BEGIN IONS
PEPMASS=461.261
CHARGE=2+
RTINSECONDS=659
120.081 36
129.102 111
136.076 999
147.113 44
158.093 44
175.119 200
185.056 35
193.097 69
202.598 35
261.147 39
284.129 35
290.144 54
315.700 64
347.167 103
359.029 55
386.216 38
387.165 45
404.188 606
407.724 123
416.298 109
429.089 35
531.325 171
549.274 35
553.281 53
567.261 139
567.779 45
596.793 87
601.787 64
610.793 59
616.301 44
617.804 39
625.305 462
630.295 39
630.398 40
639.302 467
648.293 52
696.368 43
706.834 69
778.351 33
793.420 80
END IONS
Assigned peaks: imm F 120.081, y1-NH3 158.093, y1 175.119, y2 290.144, y4 531.325, y6 793.420
Ranking:
* KDFKIDR - 0.90
Modified residues: none
Molecular formula: C41H68N12O12
Bond coverage: 4 of 6
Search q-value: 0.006
Order taken from the database: D2-F3, K4-I5

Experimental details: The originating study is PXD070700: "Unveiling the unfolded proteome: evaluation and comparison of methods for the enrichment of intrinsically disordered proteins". Sample organism: Homo sapiens. Sample conditions: strain: MDA-MB-231; material: cells; health: breast adenocarcinoma; medium: DMEM with 10% fetal bovine serum. The digestion used trypsin. The measurements used Orbitrap Exploris 240 as the mass spectrometer and HCD for fragmentation.